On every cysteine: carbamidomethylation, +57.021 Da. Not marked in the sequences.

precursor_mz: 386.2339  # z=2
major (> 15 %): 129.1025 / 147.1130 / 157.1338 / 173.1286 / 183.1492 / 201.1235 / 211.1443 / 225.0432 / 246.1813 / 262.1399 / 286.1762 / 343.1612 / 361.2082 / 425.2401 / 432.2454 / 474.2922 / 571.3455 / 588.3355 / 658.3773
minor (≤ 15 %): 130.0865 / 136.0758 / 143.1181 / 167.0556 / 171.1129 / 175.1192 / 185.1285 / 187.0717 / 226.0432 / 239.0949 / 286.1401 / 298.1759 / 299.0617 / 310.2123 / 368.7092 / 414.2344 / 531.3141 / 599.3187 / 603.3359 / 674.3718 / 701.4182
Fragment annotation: {"y1-H2O": 129.1025, "y1-NH3": 130.0865, "y1": 147.1130, "a2": 173.1286, "internal PI-CO": 183.1492, "b2": 201.1235, "internal PI": 211.1443, "y2": 262.1399, "y5^2+": 286.1762, "b3": 298.1759, "internal PIV": 310.2123, "y3": 361.2082, "internal PIVD": 425.2401, "y4": 474.2922, "y5": 571.3455, "y6": 658.3773}
Peptide candidates:
* ISPIVDK (prob. 0.99)
Calculated monoisotopic mass: 770.4538 Da; Error: -0.7 ppm; Matched intensity: 58%; Bond coverage: 6 of 6; Precursor neutral mass: 770.453 Da; Order not fixed by the main ion series: none

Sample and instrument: Proteolytic enzyme: trypsin. Instrument | Q Exactive HF.